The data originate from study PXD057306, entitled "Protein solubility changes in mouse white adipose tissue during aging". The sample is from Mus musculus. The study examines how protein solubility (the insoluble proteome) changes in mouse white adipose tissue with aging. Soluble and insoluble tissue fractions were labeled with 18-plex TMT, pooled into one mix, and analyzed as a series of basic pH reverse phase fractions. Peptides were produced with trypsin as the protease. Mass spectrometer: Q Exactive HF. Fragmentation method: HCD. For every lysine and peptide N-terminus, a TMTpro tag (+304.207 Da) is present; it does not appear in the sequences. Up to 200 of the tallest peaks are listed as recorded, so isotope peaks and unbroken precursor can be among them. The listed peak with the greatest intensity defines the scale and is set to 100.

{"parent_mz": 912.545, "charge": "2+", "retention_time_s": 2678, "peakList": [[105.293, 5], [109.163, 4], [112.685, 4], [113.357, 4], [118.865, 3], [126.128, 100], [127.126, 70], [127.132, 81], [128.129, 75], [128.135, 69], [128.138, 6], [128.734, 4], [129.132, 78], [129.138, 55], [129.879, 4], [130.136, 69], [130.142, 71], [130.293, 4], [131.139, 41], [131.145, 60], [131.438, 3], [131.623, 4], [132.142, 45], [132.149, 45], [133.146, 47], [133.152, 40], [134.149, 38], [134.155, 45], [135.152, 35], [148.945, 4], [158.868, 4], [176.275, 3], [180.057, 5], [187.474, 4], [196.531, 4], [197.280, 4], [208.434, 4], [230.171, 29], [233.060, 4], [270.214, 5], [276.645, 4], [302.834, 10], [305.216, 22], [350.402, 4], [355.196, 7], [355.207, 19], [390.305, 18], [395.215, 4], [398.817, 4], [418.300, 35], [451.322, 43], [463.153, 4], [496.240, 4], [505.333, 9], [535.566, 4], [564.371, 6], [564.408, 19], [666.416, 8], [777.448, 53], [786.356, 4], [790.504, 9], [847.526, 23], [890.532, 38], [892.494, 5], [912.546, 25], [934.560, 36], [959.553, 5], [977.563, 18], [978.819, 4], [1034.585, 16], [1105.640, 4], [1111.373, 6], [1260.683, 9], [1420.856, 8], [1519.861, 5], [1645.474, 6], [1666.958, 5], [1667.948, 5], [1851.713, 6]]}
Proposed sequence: LSSGQISGPEIK 99%
Elemental formula: C68[13C]14H140N16[15N]4O25
Monoisotopic mass: 1823.0650 Da
Explained intensity: 86%
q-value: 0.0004
Taxon: Mus musculus
Measured neutral mass: 1823.075 Da
Residues whose order the peaks leave open: S3-Q5, P9-E10
Ions assigned: 126.128 = reporter; 127.126 = reporter; 127.132 = reporter; 128.129 = reporter; 128.135 = reporter; 128.138 = reporter; 129.132 = reporter; 129.138 = reporter; 130.136 = reporter; 130.142 = reporter; 131.139 = reporter; 131.145 = reporter; 132.142 = reporter; 132.149 = reporter; 133.146 = reporter; 133.152 = reporter; 134.149 = reporter; 134.155 = reporter; 135.152 = reporter; 305.216 = cleaved tag; 390.305 = a1; 418.300 = b1; 451.322 = y1; 505.333 = b2; 564.371 = a3; 564.408 = y2; 777.448 = b5; 790.504 = y4; 847.526 = y5; 890.532 = b6; 912.546 = precursor^2+; 934.560 = y6; 959.553 = b7-18; 977.563 = b7; 1034.585 = b8; 1260.683 = b10